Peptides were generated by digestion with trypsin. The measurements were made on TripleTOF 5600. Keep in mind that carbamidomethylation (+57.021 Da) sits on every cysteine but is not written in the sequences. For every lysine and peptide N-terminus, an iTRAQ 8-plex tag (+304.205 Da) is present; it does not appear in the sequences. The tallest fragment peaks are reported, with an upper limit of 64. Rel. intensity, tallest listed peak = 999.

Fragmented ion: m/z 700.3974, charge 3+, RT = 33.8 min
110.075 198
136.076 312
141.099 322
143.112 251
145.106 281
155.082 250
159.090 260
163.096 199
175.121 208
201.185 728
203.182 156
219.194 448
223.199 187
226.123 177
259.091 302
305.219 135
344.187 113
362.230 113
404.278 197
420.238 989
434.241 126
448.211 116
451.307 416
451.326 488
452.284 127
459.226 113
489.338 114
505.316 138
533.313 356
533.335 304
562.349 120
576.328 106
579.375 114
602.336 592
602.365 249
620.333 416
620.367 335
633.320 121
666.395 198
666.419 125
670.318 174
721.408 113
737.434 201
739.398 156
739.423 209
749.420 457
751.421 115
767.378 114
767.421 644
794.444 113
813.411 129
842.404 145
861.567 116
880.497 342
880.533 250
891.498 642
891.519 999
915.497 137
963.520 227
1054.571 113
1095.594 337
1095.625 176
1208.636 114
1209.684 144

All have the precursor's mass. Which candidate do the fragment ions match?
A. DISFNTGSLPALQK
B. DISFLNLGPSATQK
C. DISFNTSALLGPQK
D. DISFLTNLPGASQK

The answer is DISFLTNLPGASQK, option D.

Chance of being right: 99%
Matched peaks:
m/z 420.238: b1
m/z 451.326: y1
m/z 533.313: b2
m/z 562.349: y2-NH3
m/z 579.375: y2
m/z 602.336: b3-H2O
m/z 620.367: b3
m/z 666.419: y3
m/z 737.434: y4
m/z 739.423: a4
m/z 749.420: b4-H2O
m/z 767.421: b4
m/z 880.497: b5
m/z 891.519: y6
m/z 1095.594: b7